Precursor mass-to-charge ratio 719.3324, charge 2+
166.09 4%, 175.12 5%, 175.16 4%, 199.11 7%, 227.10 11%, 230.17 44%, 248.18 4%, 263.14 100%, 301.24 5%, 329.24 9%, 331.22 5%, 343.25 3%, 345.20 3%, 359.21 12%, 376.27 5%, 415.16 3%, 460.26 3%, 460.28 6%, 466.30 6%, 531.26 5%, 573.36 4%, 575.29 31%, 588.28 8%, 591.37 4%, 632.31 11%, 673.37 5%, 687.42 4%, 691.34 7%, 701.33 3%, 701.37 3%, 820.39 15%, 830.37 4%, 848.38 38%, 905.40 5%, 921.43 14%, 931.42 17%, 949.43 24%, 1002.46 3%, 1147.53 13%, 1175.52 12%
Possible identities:
* [TMT6plex]-ETDGSETPEPF, 0.99
Theoretical neutral mass: 1436.6510 Da | Explained intensity: 79% | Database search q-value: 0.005 | Protein: Staphylococcal nuclease domain-containing protein 1 (Snd1, Q78PY7) | Species: Mus musculus | Observed mass: 1436.650 Da | Termini: one end was not made by the enzyme
Annotated peaks:
- 166.09: y1 +F
- 263.14: y2 +P
- 359.21: b1 +[TMT6plex]-E
- 460.26: b2 +T
- 575.29: b3 +D
- 632.31: b4 +G
- 848.38: b6 +SE
- 949.43: b7 +T
- 1175.52: b9 +PE
- 701.33: b5-H2O
- 830.37: b6-H2O
- 931.42: b7-H2O
- 331.22: a1
- 820.39: a6
- 921.43: a7
- 1147.53: a9
- 199.11: internal TP
- 227.10: internal PE
- 230.17: intact tag

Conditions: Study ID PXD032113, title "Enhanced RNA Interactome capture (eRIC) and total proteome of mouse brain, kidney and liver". The sample was obtained from Mus musculus. Recorded for this sample: strain: C57BL/6J; genotype: wild type. Digest: trypsin. Analysis was carried out on Orbitrap Fusion Lumos.